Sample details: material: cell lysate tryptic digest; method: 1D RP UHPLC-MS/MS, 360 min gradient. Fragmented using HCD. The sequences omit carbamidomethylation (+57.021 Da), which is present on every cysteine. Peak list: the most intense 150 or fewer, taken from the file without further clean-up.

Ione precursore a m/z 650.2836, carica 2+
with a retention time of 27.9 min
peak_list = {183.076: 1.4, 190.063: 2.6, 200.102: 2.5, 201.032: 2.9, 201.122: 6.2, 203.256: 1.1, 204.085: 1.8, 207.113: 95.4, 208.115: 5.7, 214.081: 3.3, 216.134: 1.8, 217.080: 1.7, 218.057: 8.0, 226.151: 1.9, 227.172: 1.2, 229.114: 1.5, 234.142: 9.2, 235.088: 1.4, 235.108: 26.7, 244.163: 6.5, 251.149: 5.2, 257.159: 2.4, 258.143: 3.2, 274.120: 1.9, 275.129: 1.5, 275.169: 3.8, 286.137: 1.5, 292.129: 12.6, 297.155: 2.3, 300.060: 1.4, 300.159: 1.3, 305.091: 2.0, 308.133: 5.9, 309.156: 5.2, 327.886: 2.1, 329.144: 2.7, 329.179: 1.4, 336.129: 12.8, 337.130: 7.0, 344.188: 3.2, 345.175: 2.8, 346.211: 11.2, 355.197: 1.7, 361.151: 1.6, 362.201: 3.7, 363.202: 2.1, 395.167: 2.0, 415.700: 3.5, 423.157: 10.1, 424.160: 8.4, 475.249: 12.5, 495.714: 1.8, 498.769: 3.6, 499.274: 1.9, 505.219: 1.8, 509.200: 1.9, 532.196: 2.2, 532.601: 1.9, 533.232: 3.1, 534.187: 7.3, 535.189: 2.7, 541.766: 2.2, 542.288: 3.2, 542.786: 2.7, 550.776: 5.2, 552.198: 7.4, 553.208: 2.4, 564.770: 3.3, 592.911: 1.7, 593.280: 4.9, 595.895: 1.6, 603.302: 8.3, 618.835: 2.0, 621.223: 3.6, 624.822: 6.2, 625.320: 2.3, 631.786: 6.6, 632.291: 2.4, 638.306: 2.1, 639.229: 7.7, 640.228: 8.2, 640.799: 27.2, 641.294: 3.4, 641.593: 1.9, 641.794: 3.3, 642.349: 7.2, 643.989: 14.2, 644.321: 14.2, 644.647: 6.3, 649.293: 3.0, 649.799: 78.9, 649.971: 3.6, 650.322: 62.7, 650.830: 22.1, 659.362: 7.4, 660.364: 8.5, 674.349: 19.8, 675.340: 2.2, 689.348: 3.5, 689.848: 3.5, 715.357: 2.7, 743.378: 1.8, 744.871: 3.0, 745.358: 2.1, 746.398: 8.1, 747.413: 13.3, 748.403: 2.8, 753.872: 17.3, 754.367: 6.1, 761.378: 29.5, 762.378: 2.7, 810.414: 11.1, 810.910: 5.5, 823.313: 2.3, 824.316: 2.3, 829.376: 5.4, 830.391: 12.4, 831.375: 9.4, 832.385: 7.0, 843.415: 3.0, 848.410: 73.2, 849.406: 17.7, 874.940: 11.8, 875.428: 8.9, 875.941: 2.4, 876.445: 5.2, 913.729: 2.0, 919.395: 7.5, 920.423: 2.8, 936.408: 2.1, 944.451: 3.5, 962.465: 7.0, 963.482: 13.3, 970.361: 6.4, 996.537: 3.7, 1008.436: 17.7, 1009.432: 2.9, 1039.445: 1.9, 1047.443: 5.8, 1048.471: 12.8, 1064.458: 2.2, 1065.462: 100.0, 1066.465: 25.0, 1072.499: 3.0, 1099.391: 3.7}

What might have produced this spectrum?
1) SFGCSSAQEAQK	0.99

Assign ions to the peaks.
190.063 [int GC-CO] | 200.102 [int AQ] | 207.113 [a2] | 208.115 [a2 13C] | 218.057 [int GC] | 235.108 [b2] | 257.159 [y2-H2O] | 258.143 [y2-NH3] | 274.120 [b3-H2O] | 275.169 [y2] | 292.129 [b3] | 305.091 [int GCS] | 329.144 [int AQE] | 329.179 [y3-NH3] | 346.211 [y3] | 415.700 [y8-H2O^2] | 475.249 [y4] | 495.714 [y9-H2O^2] | 533.232 [y10^2] | 603.302 [y5] | 674.349 [y6] | 743.378 [y7-H2O] | 761.378 [y7] | 762.378 [y7 13C] | 830.391 [y8-H2O] | 831.375 [y8-NH3] | 832.385 [y8-NH3 13C] | 848.410 [y8] | 849.406 [y8 13C] | 1008.436 [y9] | 1009.432 [y9 13C] | 1047.443 [y10-H2O] | 1065.462 [y10] | 1066.465 [y10 13C]

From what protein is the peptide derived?
Lysine-specific demethylase 3B (KDM3B, Q7LBC6), residues 506 to 517.

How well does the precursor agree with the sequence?
Referenced to the computed m/z of 650.2853, the error is -2.7 ppm.

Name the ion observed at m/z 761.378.
m/z 761.378 = y7; the last 7 residues (SAQEAQK), charge 1+.